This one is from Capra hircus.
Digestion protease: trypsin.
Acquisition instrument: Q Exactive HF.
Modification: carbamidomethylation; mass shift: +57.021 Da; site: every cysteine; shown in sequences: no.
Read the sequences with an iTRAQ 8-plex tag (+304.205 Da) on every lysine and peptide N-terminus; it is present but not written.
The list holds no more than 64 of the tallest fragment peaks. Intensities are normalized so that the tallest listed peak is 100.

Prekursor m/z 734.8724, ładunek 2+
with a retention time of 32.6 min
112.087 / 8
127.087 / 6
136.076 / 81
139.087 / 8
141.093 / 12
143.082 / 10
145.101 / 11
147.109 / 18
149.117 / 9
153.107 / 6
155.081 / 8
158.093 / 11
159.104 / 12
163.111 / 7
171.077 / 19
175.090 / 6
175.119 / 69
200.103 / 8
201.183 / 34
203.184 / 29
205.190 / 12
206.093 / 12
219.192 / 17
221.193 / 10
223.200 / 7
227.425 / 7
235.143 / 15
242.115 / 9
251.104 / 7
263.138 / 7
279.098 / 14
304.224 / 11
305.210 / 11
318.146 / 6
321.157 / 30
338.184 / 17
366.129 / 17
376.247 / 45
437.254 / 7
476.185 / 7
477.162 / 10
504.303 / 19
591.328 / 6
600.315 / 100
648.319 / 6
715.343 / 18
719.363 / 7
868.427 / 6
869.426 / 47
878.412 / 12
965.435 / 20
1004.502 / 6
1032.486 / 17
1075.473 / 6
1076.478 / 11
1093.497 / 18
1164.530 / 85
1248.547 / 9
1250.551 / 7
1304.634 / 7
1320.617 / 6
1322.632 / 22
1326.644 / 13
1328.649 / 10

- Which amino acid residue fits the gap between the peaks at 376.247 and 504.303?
  The gap comes to 128.056. The residue that fits is glutamine (Q), residue mass 128.059.

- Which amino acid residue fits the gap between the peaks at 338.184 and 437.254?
  Taking the difference yields 99.070, in agreement with valine (V), residue mass 99.068.

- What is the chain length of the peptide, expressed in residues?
  The peptide is 9 residues long.

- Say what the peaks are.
  175.119 (y1 +R); 338.184 (y2 +Y); 437.254 (y3 +V); 600.315 (y4 +Y); 715.343 (y5 +D); 878.412 (y6 +Y); 965.435 (y7 +S); 1093.497 (y8 +Q); 376.247 (b1 +A); 504.303 (b2 +Q); 869.426 (b5 +SYD); 1032.486 (b6 +Y); 158.093 (y1-NH3); 321.157 (y2-NH3); 1075.473 (y8-H2O); 1076.478 (y8-NH3); 1004.502 (a6); 235.143 (internal YV-CO); 251.104 (internal SY); 263.138 (internal YV); 279.098 (internal YD); 366.129 (internal SYD); 112.087 (R-NH3 immonium); 136.076 (Y immonium)

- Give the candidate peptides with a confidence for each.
  AQSYDYVYR - almost certain

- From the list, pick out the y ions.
  y1, y2, y3, y4, y5, y6, y7 and y8.

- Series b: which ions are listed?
  b1, b2, b5 and b6.

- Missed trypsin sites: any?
  Count: 0.

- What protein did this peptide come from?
  Acetoacetyl-CoA synthetase (A0A8C2RFG6), residues 416 to 424 (not unique: other genes encoding it, 5).